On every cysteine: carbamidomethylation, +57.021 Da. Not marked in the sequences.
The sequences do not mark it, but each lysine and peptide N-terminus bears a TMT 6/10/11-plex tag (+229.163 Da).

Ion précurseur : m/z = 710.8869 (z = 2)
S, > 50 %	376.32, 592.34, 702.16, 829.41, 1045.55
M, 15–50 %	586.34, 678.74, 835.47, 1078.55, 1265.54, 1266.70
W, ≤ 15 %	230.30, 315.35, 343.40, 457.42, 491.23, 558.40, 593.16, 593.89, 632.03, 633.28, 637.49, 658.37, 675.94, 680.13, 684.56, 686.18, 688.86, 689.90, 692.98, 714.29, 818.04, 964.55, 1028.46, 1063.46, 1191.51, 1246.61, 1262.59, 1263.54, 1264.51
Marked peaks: 1045.55 -> b7, 702.16 -> precursor-H2O++, 376.32 -> y1, 829.41 -> b5, 592.34 -> y3, 1078.55 -> y7, 586.34 -> b3, 835.47 -> y5, 558.40 -> a3, 343.40 -> b1, 964.55 -> y6, 457.42 -> b2, 315.35 -> a1, 491.23 -> y2, 1028.46 -> b7-NH3, 593.16 -> y3 isotope, 714.29 -> b4
Possible identities:
  LNEQDTDK: 99%
Modifications: only the fixed ones; Theoretical neutral mass: 1419.7611 Da; Intensity explained: 71%

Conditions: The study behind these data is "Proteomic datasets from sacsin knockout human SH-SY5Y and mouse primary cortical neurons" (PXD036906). Organism of origin: Mus musculus. For digestion, trypsin was used. Acquired with CID fragmentation. Low-resolution MS/MS; allow 0.5 m/z on fragment masses.